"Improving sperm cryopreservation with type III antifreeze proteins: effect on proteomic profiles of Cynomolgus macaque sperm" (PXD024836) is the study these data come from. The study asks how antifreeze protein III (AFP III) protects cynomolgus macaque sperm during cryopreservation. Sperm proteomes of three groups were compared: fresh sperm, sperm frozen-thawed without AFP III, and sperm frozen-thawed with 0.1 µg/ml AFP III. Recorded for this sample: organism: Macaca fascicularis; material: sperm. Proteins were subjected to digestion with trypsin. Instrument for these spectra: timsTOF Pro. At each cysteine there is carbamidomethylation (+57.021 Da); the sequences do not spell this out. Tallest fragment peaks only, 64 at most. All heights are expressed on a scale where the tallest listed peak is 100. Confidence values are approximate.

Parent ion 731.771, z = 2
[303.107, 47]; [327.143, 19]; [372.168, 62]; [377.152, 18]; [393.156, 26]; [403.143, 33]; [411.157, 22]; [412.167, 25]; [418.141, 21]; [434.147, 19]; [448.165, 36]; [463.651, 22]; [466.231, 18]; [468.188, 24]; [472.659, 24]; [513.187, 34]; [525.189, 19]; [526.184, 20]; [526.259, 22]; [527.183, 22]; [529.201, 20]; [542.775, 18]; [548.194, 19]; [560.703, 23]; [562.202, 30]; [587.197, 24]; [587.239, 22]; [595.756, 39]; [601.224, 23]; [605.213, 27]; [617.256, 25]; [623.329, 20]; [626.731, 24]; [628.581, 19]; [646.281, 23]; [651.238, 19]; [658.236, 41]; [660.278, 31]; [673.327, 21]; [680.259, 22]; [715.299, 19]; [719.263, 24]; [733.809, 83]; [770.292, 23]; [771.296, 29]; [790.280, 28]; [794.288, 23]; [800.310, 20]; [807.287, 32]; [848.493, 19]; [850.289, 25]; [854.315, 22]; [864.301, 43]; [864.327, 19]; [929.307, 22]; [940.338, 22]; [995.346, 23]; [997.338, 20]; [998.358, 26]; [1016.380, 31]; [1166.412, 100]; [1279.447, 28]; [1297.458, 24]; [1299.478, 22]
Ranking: {"GMGAMGGMGGGMGGGMF": "99%"}
PTMs: none | Molecular formula: C57H91N17O18S5 | Cleavages seen: 8 of 16 | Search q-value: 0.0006 | Termini: one end was not made by the enzyme | Order taken from the database: G1-M5
What each peak is: 1166.412 b15+ | 864.301 b11+ | 448.165 b5+ | 807.287 b10+ | 562.202 b7+ | 1279.447 b16-H2O+ | 393.156 y4-H2O+ | 1297.458 b16+ | 468.188 y5+ | 770.292 y9+ | 995.346 b12+